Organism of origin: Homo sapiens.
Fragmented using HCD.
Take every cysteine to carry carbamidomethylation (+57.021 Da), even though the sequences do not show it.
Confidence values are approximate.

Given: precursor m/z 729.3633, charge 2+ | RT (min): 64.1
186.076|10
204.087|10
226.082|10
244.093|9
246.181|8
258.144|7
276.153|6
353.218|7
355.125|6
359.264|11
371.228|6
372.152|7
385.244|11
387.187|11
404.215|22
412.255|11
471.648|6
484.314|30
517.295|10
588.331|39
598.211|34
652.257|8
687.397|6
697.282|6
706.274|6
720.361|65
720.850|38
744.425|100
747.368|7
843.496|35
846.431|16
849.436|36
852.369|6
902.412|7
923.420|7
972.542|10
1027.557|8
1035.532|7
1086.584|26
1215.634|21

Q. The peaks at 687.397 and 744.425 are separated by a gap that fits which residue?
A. The difference is 57.028, which corresponds to glycine (G), residue mass 57.021.

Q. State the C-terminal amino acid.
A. K (lysine).

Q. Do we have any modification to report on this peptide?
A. None.

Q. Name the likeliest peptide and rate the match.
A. QNENEVGVAIQEK
Estimated probability: 99%

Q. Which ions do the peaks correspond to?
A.
b2-NH3 226.082
int(NE) 244.093
y2-H2O 258.144
y2 276.153
b3-NH3 355.125
b3 372.152
y3-NH3 387.187
y3 404.215
int(VAIQ) 412.255
y4 517.295
y5 588.331
b5-NH3 598.211
y6 687.397
b6-NH3 697.282
parent-H2O++ 720.361
parent-NH3++ 720.850
y7 744.425
y8 843.496
b8-H2O 852.369
b9-H2O 923.420
y9 972.542
y10 1086.584
y11 1215.634